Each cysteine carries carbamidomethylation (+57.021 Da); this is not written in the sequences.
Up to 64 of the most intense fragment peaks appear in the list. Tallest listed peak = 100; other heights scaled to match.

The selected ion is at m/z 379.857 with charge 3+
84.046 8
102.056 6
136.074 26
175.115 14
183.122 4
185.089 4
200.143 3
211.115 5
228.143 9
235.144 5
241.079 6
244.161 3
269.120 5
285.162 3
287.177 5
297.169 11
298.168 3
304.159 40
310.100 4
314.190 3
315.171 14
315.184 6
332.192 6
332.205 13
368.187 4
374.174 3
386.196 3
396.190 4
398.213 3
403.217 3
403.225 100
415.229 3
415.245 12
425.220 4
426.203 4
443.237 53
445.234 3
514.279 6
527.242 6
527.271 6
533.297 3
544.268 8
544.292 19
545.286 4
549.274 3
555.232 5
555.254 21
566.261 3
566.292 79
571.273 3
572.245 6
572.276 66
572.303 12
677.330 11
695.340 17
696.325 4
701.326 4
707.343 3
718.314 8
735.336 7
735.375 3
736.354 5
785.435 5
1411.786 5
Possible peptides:
1) RASQEYVER	99%
Chemical formula: C47H76N16O17 | Calculated mass: 1136.5574 Da | Cleavages seen: 7 of 8 | Measured neutral mass: 1136.549 Da
Marked peaks: [(175.115, "y1 +R"), (304.159, "y2 +E"), (403.225, "y3 +V"), (566.292, "y4 +Y"), (695.340, "y5 +E"), (228.143, "b2 +RA"), (315.171, "b3 +S"), (443.237, "b4 +Q"), (572.276, "b5 +E"), (735.336, "b6 +Y"), (386.196, "y3-NH3"), (549.274, "y4-NH3"), (677.330, "y5-H2O"), (211.115, "b2-NH3"), (297.169, "b3-H2O"), (425.220, "b4-H2O"), (426.203, "b4-NH3"), (555.254, "b5-NH3"), (718.314, "b6-NH3"), (287.177, "a3"), (707.343, "a6"), (102.056, "imm E"), (136.074, "imm Y")]

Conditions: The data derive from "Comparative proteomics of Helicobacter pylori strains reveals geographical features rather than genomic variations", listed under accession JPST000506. The sample: organism: Helicobacter pylori. Protease used: trypsin.